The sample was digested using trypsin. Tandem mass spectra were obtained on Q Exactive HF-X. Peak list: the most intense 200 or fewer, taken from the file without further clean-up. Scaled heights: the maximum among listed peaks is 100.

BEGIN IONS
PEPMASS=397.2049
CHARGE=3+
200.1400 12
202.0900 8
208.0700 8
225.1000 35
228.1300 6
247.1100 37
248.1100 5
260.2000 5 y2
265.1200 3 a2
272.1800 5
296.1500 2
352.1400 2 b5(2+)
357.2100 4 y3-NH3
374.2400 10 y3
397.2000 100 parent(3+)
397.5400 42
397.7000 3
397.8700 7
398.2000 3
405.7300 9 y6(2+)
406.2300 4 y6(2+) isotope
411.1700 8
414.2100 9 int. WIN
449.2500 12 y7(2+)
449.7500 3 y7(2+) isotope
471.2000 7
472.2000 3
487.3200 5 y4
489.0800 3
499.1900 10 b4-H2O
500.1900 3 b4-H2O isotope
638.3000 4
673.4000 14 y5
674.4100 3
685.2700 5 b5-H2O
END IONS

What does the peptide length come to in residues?
Residue count: 9.

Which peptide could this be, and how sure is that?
{"EYSHWINIK": "99%"}